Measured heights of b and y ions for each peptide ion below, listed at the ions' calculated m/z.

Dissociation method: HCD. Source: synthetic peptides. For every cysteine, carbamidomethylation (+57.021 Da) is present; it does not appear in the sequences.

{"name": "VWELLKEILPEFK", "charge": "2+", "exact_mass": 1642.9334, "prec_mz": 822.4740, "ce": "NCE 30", "Mz": [147.113, 286.155, 294.181, 415.198, 423.224, 520.277, 528.282, 633.361, 641.366, 679.900, 772.940, 875.487, 898.503, 1003.582, 1011.587, 1116.666, 1124.671, 1229.750, 1358.793], "i": [200, 563, 581, 436, 73, 999, 327, 127, 91, 127, 218, 345, 109, 490, 309, 309, 272, 91, 109], "ion": ["y1", "b2", "y2", "b3", "y3", "y4", "b4", "y5", "b5", "y11(2+)", "y12(2+)", "y7", "b7", "y8", "b8", "y9", "b9", "y10", "y11"]}

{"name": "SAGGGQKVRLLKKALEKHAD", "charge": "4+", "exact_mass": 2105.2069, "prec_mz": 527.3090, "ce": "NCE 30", "Mz": [134.045, 159.076, 205.082, 216.098, 342.141, 441.945, 456.251, 465.625, 470.236, 598.367, 599.278, 612.039, 631.046, 650.053, 673.732, 712.362, 783.400], "i": [20, 170, 30, 10, 40, 20, 30, 10, 20, 20, 20, 40, 90, 999, 80, 20, 30], "ion": ["y1", "b2", "y2", "b3", "y3", "b13(3+)", "y8(2+)", "b14(3+)", "y4", "b12(2+)", "y5", "y16(3+)", "y17(3+)", "y18(3+)", "y19(3+)", "y6", "y7"]}

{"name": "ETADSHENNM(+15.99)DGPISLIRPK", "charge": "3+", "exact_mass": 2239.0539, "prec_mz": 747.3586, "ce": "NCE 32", "Mz": [147.113, 231.098, 244.166, 313.721, 357.237, 400.267, 413.779, 462.305, 490.816, 499.694, 513.351, 548.330, 573.212, 621.847, 626.435, 630.725, 641.253, 659.236, 713.467, 770.295, 800.412, 826.551, 868.941, 884.338, 912.457, 923.604, 969.971, 980.625, 998.381, 998.955, 1005.489, 1056.013, 1095.652, 1145.416, 1260.443, 1317.465], "i": [30, 80, 90, 10, 30, 140, 20, 170, 150, 30, 250, 20, 30, 20, 250, 10, 30, 40, 999, 40, 10, 210, 30, 40, 50, 360, 40, 240, 60, 20, 110, 10, 110, 20, 50, 110], "ion": ["y1", "b2", "y2", "y5(2+)", "y6(2+)", "y3", "y7(2+)", "y8(2+)", "y9(2+)", "b9(2+)", "y4", "y10(2+)", "b10(2+)", "y11(2+)", "y5", "b11(2+)", "b6", "b12(2+)", "y6", "b7", "y14(2+)", "y7", "y15(2+)", "b8", "y16(2+)", "y8", "y17(2+)", "y9", "b9", "b18(2+)", "y18(2+)", "y19(2+)", "y10", "b10", "b11", "b12"]}

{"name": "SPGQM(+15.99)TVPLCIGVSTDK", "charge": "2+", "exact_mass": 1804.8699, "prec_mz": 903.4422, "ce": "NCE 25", "Mz": [147.113, 262.140, 363.187, 370.172, 450.219, 517.208, 606.309, 618.255, 717.324, 719.393, 782.889, 811.400, 859.926, 879.424, 927.460, 992.508, 1089.561, 1188.629, 1200.575, 1289.677, 1356.665, 1436.712, 1443.697, 1621.792], "i": [60, 30, 30, 80, 110, 80, 160, 40, 410, 50, 30, 30, 160, 60, 40, 30, 999, 100, 40, 120, 60, 100, 20, 60], "ion": ["y1", "y2", "y3", "b4", "y4", "b5", "y6", "b6", "b7", "y7", "y14(2+)", "y15(2+)", "y16(2+)", "y8", "b9", "y9", "y10", "y11", "b11", "y12", "b13", "y13", "b14", "y15"]}

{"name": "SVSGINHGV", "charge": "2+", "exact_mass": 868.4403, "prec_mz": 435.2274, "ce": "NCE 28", "Mz": [187.108, 274.140, 312.167, 342.177, 426.210, 539.294, 596.315, 683.347], "i": [440, 40, 210, 50, 180, 60, 160, 999], "ion": ["b2", "b3", "y3", "y7(2+)", "y4", "y5", "y6", "y7"]}

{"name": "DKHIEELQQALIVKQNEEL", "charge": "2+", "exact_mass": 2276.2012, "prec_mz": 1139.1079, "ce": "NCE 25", "Mz": [244.129, 381.188, 494.272, 504.230, 623.315, 632.289, 752.357, 760.384, 823.467, 859.452, 865.441, 887.497, 944.518, 972.536, 993.500, 1009.039, 1017.547, 1073.561, 1081.594, 1085.620, 1121.559, 1156.657, 1192.596, 1284.716, 1305.680, 1412.774, 1418.764, 1517.832], "i": [34, 86, 241, 34, 172, 207, 138, 947, 34, 586, 224, 293, 293, 327, 224, 637, 586, 999, 517, 172, 327, 155, 207, 69, 241, 52, 190, 138], "ion": ["b2", "b3", "b4", "y4", "b5", "y5", "b6", "y6", "b14(2+)", "y7", "b7", "b15(2+)", "b16(2+)", "y8", "b8", "b17(2+)", "y17(2+)", "b18(2+)", "y18(2+)", "y9", "b9", "y10", "b10", "y11", "b11", "y12", "b12", "b13"]}

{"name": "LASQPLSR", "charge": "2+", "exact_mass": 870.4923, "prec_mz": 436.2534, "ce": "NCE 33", "Mz": [175.119, 185.128, 236.648, 262.151, 272.160, 375.235, 472.288, 600.346], "i": [190, 10, 70, 50, 100, 40, 999, 200], "ion": ["y1", "b2", "y4(2+)", "y2", "b3", "y3", "y4", "y5"]}

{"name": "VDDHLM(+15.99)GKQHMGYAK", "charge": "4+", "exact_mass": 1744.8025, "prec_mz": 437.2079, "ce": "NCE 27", "Mz": [147.113, 215.103, 218.150, 353.671, 438.235, 472.901, 510.258, 511.243, 549.585, 569.275, 583.776, 589.275, 640.318, 706.334, 708.847], "i": [60, 30, 30, 30, 60, 140, 20, 160, 999, 50, 100, 20, 80, 40, 20], "ion": ["y1", "b2", "y2", "y6(2+)", "y4", "y12(3+)", "y9(2+)", "y13(3+)", "y14(3+)", "y5", "y10(2+)", "b10(2+)", "y11(2+)", "y6", "y12(2+)"]}

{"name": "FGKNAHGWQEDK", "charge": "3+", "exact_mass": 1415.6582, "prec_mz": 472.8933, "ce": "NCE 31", "Mz": [147.113, 205.097, 262.140, 328.169, 356.680, 391.182, 447.235, 449.720, 450.204, 485.723, 513.749, 518.272, 519.241, 542.744, 578.270, 606.791, 635.302, 655.331, 705.320, 712.353, 762.342, 898.432, 899.401, 970.438, 1026.490, 1084.481], "i": [330, 120, 440, 180, 60, 90, 20, 90, 180, 70, 110, 50, 150, 300, 140, 260, 999, 90, 140, 40, 619, 40, 170, 90, 20, 90], "ion": ["y1", "b2", "y2", "b6(2+)", "b7(2+)", "y3", "b4", "b8(2+)", "y7(2+)", "y8(2+)", "b9(2+)", "b5", "y4", "y9(2+)", "b10(2+)", "y10(2+)", "y11(2+)", "b6", "y5", "b7", "y6", "b8", "y7", "y8", "b9", "y9"]}

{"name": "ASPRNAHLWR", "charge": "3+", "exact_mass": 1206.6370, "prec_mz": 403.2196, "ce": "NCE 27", "Mz": [159.076, 175.119, 306.174, 361.198, 367.688, 412.230, 424.230, 474.282, 476.765, 517.270, 525.291, 568.807, 597.310, 611.341, 734.369, 796.421], "i": [100, 120, 80, 180, 100, 20, 30, 370, 30, 90, 999, 280, 110, 50, 30, 20], "ion": ["b2", "y1", "y4(2+)", "y2", "b7(2+)", "b4", "b8(2+)", "y3", "y7(2+)", "b9(2+)", "y8(2+)", "y9(2+)", "b6", "y4", "b7", "y6"]}

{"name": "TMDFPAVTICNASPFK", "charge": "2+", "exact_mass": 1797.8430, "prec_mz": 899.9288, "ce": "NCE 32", "Mz": [147.113, 233.095, 294.181, 348.122, 391.234, 478.266, 495.191, 549.303, 592.244, 652.837, 663.346, 726.371, 762.349, 823.377, 936.461, 1037.508, 1136.577, 1207.614, 1304.667, 1451.735, 1566.762], "i": [40, 310, 40, 999, 210, 130, 50, 50, 20, 150, 70, 60, 20, 230, 170, 500, 200, 180, 819, 50, 60], "ion": ["y1", "b2", "y2", "b3", "y3", "y4", "b4", "y5", "b5", "y12(2+)", "y6", "y13(2+)", "b7", "y7", "y8", "y9", "y10", "y11", "y12", "y13", "y14"]}